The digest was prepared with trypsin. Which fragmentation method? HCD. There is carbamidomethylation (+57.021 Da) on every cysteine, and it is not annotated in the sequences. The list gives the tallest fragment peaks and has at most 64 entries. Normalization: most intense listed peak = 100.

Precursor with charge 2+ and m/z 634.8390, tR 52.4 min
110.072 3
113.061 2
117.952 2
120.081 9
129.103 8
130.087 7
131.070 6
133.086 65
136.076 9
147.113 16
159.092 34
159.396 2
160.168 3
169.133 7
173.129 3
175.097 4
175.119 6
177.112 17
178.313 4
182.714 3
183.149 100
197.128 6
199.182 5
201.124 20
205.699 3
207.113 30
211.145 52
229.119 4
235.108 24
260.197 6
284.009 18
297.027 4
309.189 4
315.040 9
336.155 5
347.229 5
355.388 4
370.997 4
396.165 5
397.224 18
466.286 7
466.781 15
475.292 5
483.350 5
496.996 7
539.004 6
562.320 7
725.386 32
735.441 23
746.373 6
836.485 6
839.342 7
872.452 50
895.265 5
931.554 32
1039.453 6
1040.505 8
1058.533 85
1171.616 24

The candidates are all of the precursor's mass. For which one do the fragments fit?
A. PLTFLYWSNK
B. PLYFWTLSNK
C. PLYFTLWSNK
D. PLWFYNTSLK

PLWFYNTSLK, option D.

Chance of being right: 0.99
Ion assignments:
183.149  a2
1058.533  y8
211.145  b2
872.452  y7
159.092  imm W
725.386  y6
1171.616  y9
201.124  int(SL)
397.224  b3
147.113  y1
136.076  imm Y
120.081  imm F
129.103  y1-H2O
562.320  y5
130.087  y1-NH3
260.197  y2
347.229  y3
173.129  int(SL-CO)